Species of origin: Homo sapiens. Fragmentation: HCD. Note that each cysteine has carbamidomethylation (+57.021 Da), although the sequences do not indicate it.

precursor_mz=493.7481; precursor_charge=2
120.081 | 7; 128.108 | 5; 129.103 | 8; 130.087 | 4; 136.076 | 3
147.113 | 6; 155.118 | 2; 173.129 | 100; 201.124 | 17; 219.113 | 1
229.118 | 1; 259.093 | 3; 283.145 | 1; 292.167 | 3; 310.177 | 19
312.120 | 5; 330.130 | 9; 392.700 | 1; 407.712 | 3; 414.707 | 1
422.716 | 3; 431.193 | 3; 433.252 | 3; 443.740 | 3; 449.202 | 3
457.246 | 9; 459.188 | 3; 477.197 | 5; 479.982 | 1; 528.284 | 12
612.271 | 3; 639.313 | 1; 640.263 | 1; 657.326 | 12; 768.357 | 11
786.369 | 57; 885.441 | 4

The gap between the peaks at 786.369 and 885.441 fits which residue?
Peak-to-peak difference 99.072; matches valine (V), residue mass 99.068.

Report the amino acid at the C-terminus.
Lysine (K).

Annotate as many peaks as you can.
173.13  a2
786.37  y6
310.18  y2
201.12  b2
657.33  y5
528.28  y4
768.36  y6-H2O
457.25  y3
330.13  internal EEA
129.10  y1-H2O
120.08  F immonium
147.11  y1
477.20  internal EEAF
312.12  internal EEA-H2O
885.44  y7
130.09  y1-NH3
259.09  internal EE
136.08  Y immonium
292.17  y2-H2O
229.12  internal VE
219.11  internal AF
639.31  y5-H2O

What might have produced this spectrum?
TVEEAFYK
Match confidence: secure, 99%
Close rivals: nothing close

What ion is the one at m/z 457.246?
The peak at m/z 457.246 is assigned to y3, which represents the last 3 residues (FYK), charge 1+.

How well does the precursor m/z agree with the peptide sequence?
Error +6.1 ppm vs. calculated m/z 493.7451.

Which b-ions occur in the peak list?
b2.

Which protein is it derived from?
Beta-adducin (ADD2, P35612), residues 298 to 305.